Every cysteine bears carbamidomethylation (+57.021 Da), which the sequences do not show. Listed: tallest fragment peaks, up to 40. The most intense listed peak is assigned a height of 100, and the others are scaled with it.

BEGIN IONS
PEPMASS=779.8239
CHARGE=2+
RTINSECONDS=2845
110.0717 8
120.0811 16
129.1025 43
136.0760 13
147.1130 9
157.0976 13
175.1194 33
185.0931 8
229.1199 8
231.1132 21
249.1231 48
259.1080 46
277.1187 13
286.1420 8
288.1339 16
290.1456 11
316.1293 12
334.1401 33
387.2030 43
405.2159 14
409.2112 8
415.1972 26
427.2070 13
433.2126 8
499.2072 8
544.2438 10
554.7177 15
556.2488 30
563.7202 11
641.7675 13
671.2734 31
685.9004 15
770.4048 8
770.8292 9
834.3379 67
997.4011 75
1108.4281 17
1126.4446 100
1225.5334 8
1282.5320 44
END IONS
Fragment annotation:
175.1194: y1 +R
290.1456: y2 +D
427.2070: y3 +H
556.2488: y4 +E
671.2734: y5 +D
834.3379: y6 +Y
997.4011: y7 +Y
499.2072: y7^2
1126.4446: y8 +E
563.7202: y8^2
1282.5320: y10 +GV
641.7675: y10^2
277.1187: b2 +EF
334.1401: b3 +G
433.2126: b4 +V
1108.4281: y8-H2O
554.7177: y8-H2O^2
259.1080: b2-H2O
316.1293: b3-H2O
415.1972: b4-H2O
544.2438: b5-H2O
249.1231: a2
405.2159: a4
770.8292: parent-H2O^2
129.1025: internal-GV-CO
157.0976: internal-GV
229.1199: internal-VE
286.1420: internal-GVE
110.0717: immonium H
120.0811: immonium F
136.0760: immonium Y
Leading candidate: EFGVEYYDEHDR, 99%
Chemical formula: C69H91N17O25 | Share of listed intensity explained: 86% | Cleavages seen: 10 of 11 | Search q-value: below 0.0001 | Residues the ladder does not order: E1-F2

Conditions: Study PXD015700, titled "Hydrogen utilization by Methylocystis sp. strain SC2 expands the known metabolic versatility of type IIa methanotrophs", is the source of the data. The sample was sourced from Methylocystis hydrogenophila. Conditions of this sample: strain: SC2; material: cells. The peptides come from proteins digested with trypsin. Instrument of acquisition: Q Exactive.